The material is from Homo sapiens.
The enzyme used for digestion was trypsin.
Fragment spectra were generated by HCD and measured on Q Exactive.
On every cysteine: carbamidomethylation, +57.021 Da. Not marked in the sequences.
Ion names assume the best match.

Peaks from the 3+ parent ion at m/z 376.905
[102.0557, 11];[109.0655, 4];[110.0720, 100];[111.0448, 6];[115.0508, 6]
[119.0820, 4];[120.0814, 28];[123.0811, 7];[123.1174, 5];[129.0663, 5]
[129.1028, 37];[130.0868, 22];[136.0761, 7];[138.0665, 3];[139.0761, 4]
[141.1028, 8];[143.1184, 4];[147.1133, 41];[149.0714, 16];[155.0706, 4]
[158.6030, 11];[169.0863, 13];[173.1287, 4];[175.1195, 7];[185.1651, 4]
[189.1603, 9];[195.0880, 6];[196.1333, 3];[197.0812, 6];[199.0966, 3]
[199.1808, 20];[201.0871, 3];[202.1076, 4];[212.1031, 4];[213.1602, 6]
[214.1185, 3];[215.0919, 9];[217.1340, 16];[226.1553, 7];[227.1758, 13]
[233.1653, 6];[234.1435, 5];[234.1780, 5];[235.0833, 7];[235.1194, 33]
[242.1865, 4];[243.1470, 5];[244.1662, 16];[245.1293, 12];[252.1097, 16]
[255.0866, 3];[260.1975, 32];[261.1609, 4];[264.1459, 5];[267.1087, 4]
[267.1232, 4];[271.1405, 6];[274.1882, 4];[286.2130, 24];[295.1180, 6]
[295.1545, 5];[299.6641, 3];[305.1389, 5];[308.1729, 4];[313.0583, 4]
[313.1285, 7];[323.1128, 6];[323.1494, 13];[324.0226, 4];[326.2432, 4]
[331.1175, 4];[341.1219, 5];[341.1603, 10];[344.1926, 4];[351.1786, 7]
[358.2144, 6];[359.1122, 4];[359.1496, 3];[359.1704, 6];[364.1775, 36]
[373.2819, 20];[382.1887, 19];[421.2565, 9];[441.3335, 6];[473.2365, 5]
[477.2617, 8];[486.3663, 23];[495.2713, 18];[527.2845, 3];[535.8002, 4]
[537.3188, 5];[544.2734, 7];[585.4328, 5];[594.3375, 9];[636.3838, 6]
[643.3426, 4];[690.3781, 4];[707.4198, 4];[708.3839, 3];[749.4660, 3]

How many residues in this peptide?
It contains 9 residues.

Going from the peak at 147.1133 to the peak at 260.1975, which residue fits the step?
Subtraction gives 113.0842, which matches the residue mass of leucine or isoleucine (L/I) (113.0841).

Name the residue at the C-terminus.
K, that is, lysine.

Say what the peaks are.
[(147.11, "y1 +K"), (260.20, "y2 +L"), (373.28, "y3 +L"), (486.37, "y4 +L"), (585.43, "y5 +V"), (344.19, "b2 +TK(+114.04)"), (473.24, "b3 +E"), (544.27, "b4 +A"), (643.34, "b5 +V"), (129.10, "y1-H2O"), (130.09, "y1-NH3"), (242.19, "y2-H2O"), (102.06, "immonium E")]

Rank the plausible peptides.
1. TK(+114.04)EAVLLLK (confidence 0.99)